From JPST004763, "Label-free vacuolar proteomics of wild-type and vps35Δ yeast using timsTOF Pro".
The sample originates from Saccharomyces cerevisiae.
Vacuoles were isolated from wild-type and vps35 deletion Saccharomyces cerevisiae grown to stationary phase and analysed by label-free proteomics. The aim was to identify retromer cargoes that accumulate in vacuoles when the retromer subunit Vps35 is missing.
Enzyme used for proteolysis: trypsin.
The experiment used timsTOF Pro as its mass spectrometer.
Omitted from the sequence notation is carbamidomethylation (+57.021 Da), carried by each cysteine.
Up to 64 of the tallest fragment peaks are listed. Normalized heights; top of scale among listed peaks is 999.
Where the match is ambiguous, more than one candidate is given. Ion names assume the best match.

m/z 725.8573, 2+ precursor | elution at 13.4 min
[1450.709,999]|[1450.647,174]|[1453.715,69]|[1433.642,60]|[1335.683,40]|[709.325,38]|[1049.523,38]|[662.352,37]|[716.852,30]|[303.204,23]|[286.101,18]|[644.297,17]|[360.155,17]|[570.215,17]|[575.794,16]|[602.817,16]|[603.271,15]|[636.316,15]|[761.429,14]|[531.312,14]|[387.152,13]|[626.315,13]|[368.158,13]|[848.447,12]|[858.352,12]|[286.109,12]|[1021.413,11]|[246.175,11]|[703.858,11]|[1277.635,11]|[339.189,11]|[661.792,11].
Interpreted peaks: 1335.683 is y11+, 858.352 is b7+, 1021.413 is b8+, 603.271 is b10++, 644.297 is b11-NH3++, 716.852 is precursor-H2O++, 1450.709 is precursor+
Possible identities:
1) DRLNEDDYLAVK (strong, 90%)
Mods: none
Chemical formula: C62H99N17O23
Calculated mass: 1449.7100 Da
Intensity explained: 62%
From protein: Hsp70 nucleotide exchange factor FES1 (FES1, P38260)
Organism: Saccharomyces cerevisiae
Stretches of unproven order: R2-D7, L9-A10, V11-K12